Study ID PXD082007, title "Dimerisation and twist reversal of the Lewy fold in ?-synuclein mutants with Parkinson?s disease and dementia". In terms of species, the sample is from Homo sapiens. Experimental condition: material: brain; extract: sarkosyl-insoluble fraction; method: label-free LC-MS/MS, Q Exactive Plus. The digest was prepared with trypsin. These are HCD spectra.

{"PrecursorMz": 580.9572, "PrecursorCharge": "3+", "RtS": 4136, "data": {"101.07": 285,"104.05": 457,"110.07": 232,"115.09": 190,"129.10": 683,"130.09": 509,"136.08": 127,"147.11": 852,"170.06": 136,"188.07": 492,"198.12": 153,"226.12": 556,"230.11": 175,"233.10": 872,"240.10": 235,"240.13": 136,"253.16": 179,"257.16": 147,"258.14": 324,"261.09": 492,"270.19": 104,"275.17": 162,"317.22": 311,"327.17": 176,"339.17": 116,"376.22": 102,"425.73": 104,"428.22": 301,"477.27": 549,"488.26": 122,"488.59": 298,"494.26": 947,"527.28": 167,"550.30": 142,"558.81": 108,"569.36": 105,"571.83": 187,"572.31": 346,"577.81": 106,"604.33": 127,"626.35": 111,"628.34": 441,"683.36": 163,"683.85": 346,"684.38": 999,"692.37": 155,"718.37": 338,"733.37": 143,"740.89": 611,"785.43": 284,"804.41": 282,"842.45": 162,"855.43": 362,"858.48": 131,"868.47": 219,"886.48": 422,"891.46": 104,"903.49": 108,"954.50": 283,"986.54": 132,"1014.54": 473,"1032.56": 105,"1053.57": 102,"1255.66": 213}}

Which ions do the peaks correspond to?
{"y1": 147.11, "y3": 317.22, "y6": 604.33, "y7": 718.37, "y8": 855.43, "y8^2": 428.22, "y9": 954.50, "y10": 1053.57, "y10^2": 527.28, "y11^2": 577.81, "y12": 1255.66, "y12^2": 628.34, "y13^2": 692.37, "y14^2": 740.89, "y14^3": 494.26, "b2": 261.09, "y1-H2O": 129.10, "y1-NH3": 130.09, "y5-H2O^2": 258.14, "y13-H2O^2": 683.36, "y13-NH3^2": 683.85, "a2": 233.10, "internal PQ-CO": 198.12, "internal PQ": 226.12, "internal QT": 230.11, "internal PQT": 327.17, "internal PQTTVV": 626.35, "immonium Q": 101.07, "immonium M": 104.05, "immonium H": 110.07}

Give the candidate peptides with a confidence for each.
MEPQTTVVHNATDGIK [99%]